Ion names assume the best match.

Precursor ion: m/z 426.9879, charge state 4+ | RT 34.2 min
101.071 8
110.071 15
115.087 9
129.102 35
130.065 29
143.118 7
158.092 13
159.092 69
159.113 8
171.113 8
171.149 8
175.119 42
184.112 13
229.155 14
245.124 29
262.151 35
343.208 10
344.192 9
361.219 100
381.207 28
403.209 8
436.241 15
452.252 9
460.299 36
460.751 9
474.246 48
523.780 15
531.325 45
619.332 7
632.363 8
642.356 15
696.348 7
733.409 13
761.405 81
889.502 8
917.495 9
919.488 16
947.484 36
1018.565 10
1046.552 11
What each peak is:
175.12: y1 +R
262.15: y2 +S
361.22: y3 +V
531.33: y5 +AV
436.24: b4
632.36: b6 +PV
761.41: b7 +E
381.21: b7^2
947.48: b8 +W
474.25: b8^2
1046.55: b9 +V
523.78: b9^2
158.09: y1-NH3
245.12: y2-NH3
343.21: y3-H2O
344.19: y3-NH3
642.36: y6-NH3
115.09: a2
733.41: a7
919.49: a8
143.12: internal AV-CO
171.11: internal AV
101.07: imm(Q)
110.07: imm(H)
159.09: imm(W)
Peptide candidates:
- AAHRPVEWVQAVVSR, confident, 99%
Chemical formula: C76H121N25O20; Matched intensity: 77%; Backbone bonds with an ion: 9 of 14; Observed mass: 1703.922 Da; Order not shown by the fragments: A1-R4, P5-V6, A11-V12

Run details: Conditions of this sample: run type: standard. Fragmentation used: HCD. The peptides are synthetic standards.